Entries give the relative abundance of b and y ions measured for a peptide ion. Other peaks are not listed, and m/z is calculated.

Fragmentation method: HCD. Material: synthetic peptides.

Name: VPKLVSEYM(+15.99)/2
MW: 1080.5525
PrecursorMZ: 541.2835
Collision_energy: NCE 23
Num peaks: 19
166.053 63 y(1)
197.128 7 b(2)
325.223 8 b(3)
329.117 51 y(2)
377.229 1 b(7)²⁺
438.307 12 b(4)
443.223 1 y(7)²⁺
458.159 3 y(3)
458.761 4 b(8)²⁺
491.749 100 y(8)²⁺
537.376 57 b(5)
545.191 49 y(4)
624.408 8 b(6)
644.260 7 y(5)
753.451 36 b(7)
757.344 8 y(6)
885.439 18 y(7)
916.514 57 b(8)
982.491 30 y(8)

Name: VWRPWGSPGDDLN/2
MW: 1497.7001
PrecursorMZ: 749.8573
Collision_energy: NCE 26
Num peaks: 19
133.061 33 y(1)
246.145 13 y(2)
286.155 12 b(2)
442.256 78 b(3)
627.289 41 b(11)²⁺
630.273 71 y(6)
683.831 71 b(12)²⁺
700.323 8 y(12)²⁺
717.305 11 y(7)
725.388 23 b(5)
774.326 9 y(8)
782.410 7 b(6)
869.442 100 b(7)
1023.516 9 b(9)
1057.458 34 y(10)
1138.543 21 b(10)
1213.560 27 y(11)
1253.570 65 b(11)
1366.654 30 b(12)

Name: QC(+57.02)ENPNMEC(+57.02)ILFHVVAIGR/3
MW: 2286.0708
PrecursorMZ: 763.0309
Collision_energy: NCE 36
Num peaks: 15
175.119 42 y(1)
232.140 13 y(2)
289.096 17 b(2)
345.224 13 y(3)
376.232 13 y(7)²⁺
416.262 41 y(4)
515.330 86 y(5)
614.398 93 y(6)
751.457 96 y(7)
878.455 29 y(15)²⁺
898.526 100 y(8)
1011.610 87 y(9)
1124.694 30 y(10)
1284.724 40 y(11)
1413.767 12 y(12)

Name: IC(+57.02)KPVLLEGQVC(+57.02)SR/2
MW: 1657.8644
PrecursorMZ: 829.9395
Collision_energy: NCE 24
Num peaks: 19
175.119 5 y(1)
274.122 48 b(2)
402.217 10 b(3)
422.182 3 y(3)
521.250 5 y(4)
598.338 6 b(5)
629.335 8 y(11)²⁺
693.382 41 y(12)²⁺
706.330 19 y(6)
711.422 5 b(6)
773.397 15 y(13)²⁺
824.506 7 b(7)
835.373 17 y(7)
948.457 15 y(8)
953.549 8 b(8)
1061.541 13 y(9)
1160.609 6 y(10)
1257.662 100 y(11)
1385.757 8 y(12)

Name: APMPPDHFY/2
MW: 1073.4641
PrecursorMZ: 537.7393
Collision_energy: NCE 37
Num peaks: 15
169.097 45 b(2)
182.081 17 y(1)
300.138 3 b(3)
329.150 7 y(2)
388.174 19 y(6)²⁺
397.190 1 b(4)
447.202 27 b(8)²⁺
466.208 16 y(3)
581.235 3 y(4)
609.270 1 b(6)
678.288 26 y(5)
746.329 2 b(7)
775.341 100 y(6)
893.397 1 b(8)
906.381 7 y(7)

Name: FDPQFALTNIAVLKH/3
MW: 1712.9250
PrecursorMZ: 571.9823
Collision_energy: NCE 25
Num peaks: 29
156.077 18 y(1)
248.666 1 y(4)²⁺
263.103 62 b(2)
284.172 5 y(2)
340.726 3 y(6)²⁺
360.155 1 b(3)
397.256 6 y(3)
397.748 3 y(7)²⁺
448.272 4 y(8)²⁺
488.214 3 b(4)
496.324 9 y(4)
504.814 4 y(9)²⁺
540.332 8 y(10)²⁺
567.361 17 y(5)
613.866 16 y(11)²⁺
635.282 2 b(5)
677.896 6 y(12)²⁺
680.445 2 y(6)
706.320 2 b(6)
726.422 100 y(13)²⁺
783.936 7 y(14)²⁺
794.488 2 y(7)
819.404 1 b(7)
895.536 3 y(8)
920.451 1 b(8)
1008.620 1 y(9)
1034.494 1 b(9)
1079.657 1 y(10)
1226.726 2 y(11)

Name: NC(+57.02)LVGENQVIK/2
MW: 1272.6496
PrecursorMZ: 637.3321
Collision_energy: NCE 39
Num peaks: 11
147.113 22 y(1)
260.197 16 y(2)
275.081 100 b(2)
359.265 10 y(3)
388.165 44 b(3)
487.324 5 y(4)
601.367 9 y(5)
730.409 4 y(6)
787.431 37 y(7)
886.499 22 y(8)
999.583 6 y(9)

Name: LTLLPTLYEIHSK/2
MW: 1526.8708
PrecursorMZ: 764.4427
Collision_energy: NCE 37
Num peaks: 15
147.113 2 y(1)
215.139 70 b(2)
234.145 18 y(2)
328.223 26 b(3)
371.204 69 y(3)
441.307 1 b(4)
484.288 32 y(4)
544.293 11 y(9)²⁺
613.330 20 y(5)
776.394 31 y(6)
889.478 24 y(7)
990.525 21 y(8)
1087.578 100 y(9)
1200.662 5 y(10)
1313.746 2 y(11)